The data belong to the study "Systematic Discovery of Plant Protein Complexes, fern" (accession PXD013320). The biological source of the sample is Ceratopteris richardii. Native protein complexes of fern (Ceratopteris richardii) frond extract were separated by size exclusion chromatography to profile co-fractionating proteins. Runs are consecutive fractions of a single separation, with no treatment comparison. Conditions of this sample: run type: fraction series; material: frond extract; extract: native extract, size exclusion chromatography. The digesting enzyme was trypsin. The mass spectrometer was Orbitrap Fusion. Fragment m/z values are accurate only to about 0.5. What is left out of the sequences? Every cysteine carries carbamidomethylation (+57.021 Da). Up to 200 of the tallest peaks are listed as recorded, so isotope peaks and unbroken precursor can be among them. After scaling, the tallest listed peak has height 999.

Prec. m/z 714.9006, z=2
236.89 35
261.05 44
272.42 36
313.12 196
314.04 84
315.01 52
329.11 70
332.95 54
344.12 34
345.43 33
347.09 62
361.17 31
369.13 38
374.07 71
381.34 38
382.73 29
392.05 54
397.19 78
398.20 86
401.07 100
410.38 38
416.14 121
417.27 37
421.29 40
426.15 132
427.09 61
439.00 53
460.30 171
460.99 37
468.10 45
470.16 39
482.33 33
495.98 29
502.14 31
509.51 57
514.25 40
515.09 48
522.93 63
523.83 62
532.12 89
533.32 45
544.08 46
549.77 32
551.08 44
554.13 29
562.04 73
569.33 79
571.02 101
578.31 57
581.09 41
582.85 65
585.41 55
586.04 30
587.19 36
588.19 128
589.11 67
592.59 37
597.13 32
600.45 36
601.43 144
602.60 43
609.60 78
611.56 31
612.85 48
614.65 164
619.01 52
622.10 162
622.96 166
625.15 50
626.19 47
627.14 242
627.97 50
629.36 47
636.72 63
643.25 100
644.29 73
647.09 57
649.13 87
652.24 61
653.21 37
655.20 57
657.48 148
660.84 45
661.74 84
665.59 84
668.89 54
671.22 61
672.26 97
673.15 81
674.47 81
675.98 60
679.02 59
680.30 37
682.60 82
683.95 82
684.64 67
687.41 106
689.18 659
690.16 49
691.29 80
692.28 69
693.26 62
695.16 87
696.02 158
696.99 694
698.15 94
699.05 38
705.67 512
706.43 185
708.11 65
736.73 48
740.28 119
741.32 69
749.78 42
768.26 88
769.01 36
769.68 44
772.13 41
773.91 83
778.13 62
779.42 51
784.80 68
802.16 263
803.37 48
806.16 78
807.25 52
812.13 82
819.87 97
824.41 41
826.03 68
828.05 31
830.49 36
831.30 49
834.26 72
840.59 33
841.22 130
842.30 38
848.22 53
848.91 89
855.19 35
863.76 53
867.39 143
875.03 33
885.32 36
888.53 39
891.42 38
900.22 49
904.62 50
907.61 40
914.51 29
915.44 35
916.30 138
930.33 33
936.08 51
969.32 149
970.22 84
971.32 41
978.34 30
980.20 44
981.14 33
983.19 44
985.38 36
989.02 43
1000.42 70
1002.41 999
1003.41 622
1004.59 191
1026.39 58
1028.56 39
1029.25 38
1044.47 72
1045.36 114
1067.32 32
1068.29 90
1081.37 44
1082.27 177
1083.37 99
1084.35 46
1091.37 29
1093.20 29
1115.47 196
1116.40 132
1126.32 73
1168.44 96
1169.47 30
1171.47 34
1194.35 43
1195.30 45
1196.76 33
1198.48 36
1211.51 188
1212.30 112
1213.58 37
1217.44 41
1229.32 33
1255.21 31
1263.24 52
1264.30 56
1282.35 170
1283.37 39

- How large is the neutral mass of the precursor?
  1427.787 Da. Working: subtract the proton mass 1.00728 from the m/z, then multiply by 2.

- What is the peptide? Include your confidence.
  AEIAELITQLEAK (confident)

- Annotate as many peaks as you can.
  y(6) (689.18), parent-H2O 2+ (705.67), y(7) (802.16), b(6) (627.14), y(10) (1115.47), b(11) (1211.51), y(11) 2+ (614.65), b(9) (969.32), y(10) 13C (1116.40), b(8) (841.22), y(5) (588.19), b(7) (740.28), b(9) 13C (970.22), y(9) (1044.47), b(7) 13C (741.32), y(3) (347.09), y(6)-H2O (671.22), y(9)-H2O (1026.39), b(6) 13C (627.97), y(6) 13C (690.16), b(8) 13C (842.30), y(8) (915.44)

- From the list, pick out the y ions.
  y3, y5, y6, y7, y8, y9, y10 and y11.

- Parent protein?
  Plastid lipid-associated protein/fibrillin conserved domain-containing protein (KP509_12G091200, A0A8T2TQV8), residues 131 to 143.

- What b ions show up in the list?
  b6, b7, b8, b9 and b11.

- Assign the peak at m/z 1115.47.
  The signal at m/z 1115.47 is annotated y(10): the last 10 residues (AELITQLEAK), charge 1+.